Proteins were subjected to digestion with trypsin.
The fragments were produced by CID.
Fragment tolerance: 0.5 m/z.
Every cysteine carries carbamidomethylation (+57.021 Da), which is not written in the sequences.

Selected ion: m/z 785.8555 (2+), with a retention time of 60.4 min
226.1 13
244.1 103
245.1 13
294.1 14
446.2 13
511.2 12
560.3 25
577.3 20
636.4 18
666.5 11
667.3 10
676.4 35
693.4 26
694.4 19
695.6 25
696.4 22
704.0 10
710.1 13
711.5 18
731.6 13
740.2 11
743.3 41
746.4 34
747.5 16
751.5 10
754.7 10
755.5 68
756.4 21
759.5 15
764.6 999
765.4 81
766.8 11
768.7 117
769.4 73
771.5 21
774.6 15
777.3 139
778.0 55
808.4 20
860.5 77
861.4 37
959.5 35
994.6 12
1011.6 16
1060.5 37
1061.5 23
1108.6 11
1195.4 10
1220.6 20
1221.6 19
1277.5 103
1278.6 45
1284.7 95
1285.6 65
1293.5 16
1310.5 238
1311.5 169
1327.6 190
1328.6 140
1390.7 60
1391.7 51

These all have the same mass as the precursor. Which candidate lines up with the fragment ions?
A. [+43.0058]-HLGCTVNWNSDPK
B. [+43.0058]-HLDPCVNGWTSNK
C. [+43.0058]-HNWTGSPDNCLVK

The peptide is [+43.0058]-HLGCTVNWNSDPK (A). Matches among the b and y ions: 16 for A, 7 for B and 2 for C.

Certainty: 0.85
Explained peaks: b_11-NH3 (1310.5); b_11 (1327.6); b_11-NH3 iso1 (1311.5); b_11 iso1 (1328.6); y_11 (1277.5); y_2 (244.1); y_7 (860.5); y_12 (1390.7); y_12 iso1 (1391.7); y_11 iso1 (1278.6); y_9 (1060.5); y_7 iso1 (861.4); y_8 (959.5); y_6 (746.4); b_6-H2O (693.4); y_5 (560.3); y_9 iso1 (1061.5); y_10 (1220.6); y_10 iso1 (1221.6); y_6 iso1 (747.5)